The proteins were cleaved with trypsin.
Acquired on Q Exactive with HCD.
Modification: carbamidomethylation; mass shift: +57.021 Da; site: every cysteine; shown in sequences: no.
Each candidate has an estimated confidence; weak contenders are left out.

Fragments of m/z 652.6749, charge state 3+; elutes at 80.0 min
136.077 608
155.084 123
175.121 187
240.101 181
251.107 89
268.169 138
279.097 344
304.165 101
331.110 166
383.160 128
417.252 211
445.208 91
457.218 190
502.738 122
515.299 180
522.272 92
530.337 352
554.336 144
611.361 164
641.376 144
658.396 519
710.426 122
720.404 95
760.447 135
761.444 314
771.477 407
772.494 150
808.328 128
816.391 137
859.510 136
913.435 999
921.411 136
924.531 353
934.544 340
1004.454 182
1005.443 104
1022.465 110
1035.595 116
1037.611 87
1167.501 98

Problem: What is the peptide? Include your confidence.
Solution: DPNTHENLTYLQLLER (99%)

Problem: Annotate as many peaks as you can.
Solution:
imm. Y: 136.077
y1: 175.121
y2: 304.165
y3: 417.252
b9-H2O²⁺: 502.738
y4: 530.337
y5-NH3: 641.376
y5: 658.396
y6: 771.477
b7: 808.328
b8: 921.411
y7: 934.544
b9-H2O: 1004.454
b9-NH3: 1005.443
b9: 1022.465
y8: 1035.595

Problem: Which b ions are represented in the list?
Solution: b7, b8 and b9.

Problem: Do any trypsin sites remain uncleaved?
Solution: No.

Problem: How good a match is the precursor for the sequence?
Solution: +14.3 ppm, based on a calculated m/z of 652.6656.

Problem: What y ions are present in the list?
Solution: y1, y2, y3, y4, y5, y6, y7 and y8.